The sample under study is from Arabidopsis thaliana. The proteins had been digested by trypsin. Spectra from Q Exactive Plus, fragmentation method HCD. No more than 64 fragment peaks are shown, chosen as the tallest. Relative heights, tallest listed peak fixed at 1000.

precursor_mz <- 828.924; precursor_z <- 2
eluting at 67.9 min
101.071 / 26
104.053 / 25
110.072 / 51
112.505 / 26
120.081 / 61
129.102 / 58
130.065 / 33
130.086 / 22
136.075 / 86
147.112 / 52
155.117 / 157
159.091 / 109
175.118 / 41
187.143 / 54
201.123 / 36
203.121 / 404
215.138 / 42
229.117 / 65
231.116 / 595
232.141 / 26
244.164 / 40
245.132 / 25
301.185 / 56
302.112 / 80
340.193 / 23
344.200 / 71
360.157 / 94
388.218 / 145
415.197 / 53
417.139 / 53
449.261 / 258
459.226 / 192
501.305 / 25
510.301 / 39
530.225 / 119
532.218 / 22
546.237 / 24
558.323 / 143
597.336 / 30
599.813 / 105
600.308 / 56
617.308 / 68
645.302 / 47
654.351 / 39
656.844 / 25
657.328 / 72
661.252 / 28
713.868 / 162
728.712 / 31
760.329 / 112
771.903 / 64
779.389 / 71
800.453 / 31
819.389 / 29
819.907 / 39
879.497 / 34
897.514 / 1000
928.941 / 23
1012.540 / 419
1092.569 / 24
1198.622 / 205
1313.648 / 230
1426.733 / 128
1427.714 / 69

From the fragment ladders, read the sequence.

The 2+ precursor at m/z 828.924 corresponds to a neutral mass of 1655.833 Da.

y fragments, read from the C-terminus, starting with one water and one proton (19.018):
y1 147.112: +128.094 = K
y2 244.164: +97.052 = P
y3 301.185: +57.021 = G
y4 388.218: +87.033 = S
y5 501.305: +113.087 = L/I
y6 558.323: +57.018 = G
y(n) 800.453: +242.130 = a gap that may be E + L/I, or K + N (this step gives no order)
y(n) 897.514: +97.061 = P
y(n) 1012.540: +115.026 = D
y(n) 1198.622: +186.082 = W
y(n) 1313.648: +115.026 = D
y(n) 1426.733: +113.085 = L/I
Beyond the last y ion, up to the whole peptide (MH+): 230.11 = a gap that may be E + T, or M + V (this step gives no order)

b ladder (N-terminus first), start = proton (1.007):
b2 231.116: +230.109 = a gap that may be E + T, or M + V (this step gives no order)
b3 344.200: +113.084 = L/I
b4 459.226: +115.026 = D
b5 645.302: +186.076 = W
b6 760.329: +115.027 = D

What the steps support is (230.109 Da)LDWDP(242.130 Da)GLSGPK; they leave the rest open. L = Leu or Ile.

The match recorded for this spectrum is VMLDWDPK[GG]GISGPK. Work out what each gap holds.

230.109 = VM (calculated 230.109)
242.130 = K[GG] (calculated 242.138)
Total: 1655.834 Da calculated, 1655.833 Da from the precursor.

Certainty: 0.99
Peak labels: 897.514 [y8+], 231.116 [b2+], 1012.540 [y9+], 203.121 [a2+], 449.261 [y8++], 1313.648 [y11+], 1198.622 [y10+], 459.226 [b4+], 713.868 [y12++], 388.218 [y4+], 558.323 [y6+], 1426.733 [y12+], 530.225 [int LDWD], 760.329 [b6+], 159.091 [W immonium], 599.813 [y10++], 360.157 [int MLD], 302.112 [int DW], 657.328 [y11++], 344.200 [b3+], 779.389 [y13++], 617.308 [a5+], 229.117 [int LD], 129.102 [y1-H2O+], 301.185 [y3+], 415.197 [int LDW], 417.139 [int DWD], 147.112 [y1+], 645.302 [b5+], 244.164 [y2+], 510.301 [int PK[GG]GI], 201.123 [int IS], 879.497 [y8-H2O+], 800.453 [y7+], 597.336 [int PK[GG]GIS], 245.132 [int ML], 104.053 [M immonium], 501.305 [y5+], 546.237 [int MLDW], 130.086 [y1-NH3+]